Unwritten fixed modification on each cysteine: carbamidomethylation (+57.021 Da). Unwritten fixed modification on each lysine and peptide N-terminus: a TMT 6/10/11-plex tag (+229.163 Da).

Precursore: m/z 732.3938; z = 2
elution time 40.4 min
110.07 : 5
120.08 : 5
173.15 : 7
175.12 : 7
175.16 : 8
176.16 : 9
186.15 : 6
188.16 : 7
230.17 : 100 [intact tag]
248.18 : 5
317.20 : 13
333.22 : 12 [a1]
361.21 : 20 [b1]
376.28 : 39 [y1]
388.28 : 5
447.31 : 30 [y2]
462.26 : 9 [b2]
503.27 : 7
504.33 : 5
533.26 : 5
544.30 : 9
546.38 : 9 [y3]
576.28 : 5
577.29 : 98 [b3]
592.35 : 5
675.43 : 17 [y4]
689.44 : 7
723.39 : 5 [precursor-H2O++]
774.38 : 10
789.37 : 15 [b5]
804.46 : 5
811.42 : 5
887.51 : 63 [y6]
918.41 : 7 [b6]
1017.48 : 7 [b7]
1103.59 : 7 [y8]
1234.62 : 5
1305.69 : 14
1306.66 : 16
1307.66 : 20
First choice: MTDPDEVAK
Probability: 0.99
Mods: only the fixed ones; Elemental formula: C57[13C]8H108N12[15N]2O21S; Theoretical neutral mass: 1462.7743 Da; Mass error: -0.9 ppm; Share of listed intensity explained: 69%; Cleavages seen: 7 of 8; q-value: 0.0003; Observed mass: 1462.773 Da; Residues whose order the peaks leave open: P4-D5

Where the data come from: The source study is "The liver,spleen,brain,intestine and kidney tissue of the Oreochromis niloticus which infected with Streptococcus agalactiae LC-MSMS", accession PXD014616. In terms of species, the sample is from Oreochromis niloticus niloticus. Conditions of this sample: fraction: 5. Digestion was done with trypsin. Data were collected with HCD fragmentation on Q Exactive.